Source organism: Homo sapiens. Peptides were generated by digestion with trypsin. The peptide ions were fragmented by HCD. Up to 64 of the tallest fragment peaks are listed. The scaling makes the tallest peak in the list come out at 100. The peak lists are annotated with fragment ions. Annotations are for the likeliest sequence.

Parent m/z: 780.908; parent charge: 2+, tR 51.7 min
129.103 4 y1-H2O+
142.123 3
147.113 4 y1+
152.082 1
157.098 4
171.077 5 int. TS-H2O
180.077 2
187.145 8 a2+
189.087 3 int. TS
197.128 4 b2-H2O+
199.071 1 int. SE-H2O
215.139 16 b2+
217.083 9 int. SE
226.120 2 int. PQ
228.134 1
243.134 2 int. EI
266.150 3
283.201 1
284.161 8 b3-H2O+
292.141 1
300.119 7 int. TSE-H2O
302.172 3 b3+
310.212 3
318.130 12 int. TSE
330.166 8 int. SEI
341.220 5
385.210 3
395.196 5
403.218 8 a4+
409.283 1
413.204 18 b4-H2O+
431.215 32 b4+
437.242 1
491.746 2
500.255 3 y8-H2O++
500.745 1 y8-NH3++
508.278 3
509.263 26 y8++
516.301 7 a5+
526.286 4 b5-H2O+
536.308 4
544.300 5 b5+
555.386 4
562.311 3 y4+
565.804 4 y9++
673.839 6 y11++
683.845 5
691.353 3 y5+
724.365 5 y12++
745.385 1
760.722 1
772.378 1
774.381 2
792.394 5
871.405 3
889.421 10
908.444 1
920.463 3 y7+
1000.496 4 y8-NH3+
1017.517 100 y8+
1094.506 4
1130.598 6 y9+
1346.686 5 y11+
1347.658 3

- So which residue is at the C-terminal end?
  Residue: lysine (K).

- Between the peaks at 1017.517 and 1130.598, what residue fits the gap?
  Measured gap 113.081 versus residue mass 113.084: a match to leucine or isoleucine (L/I).

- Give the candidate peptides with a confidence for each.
  1) ITSEIPQTERMQK (99%)

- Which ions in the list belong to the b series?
  b2, b3, b4 and b5.

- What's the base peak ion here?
  m/z 1017.517 is y8+: the last 8 residues (PQTERMQK), charge 1+.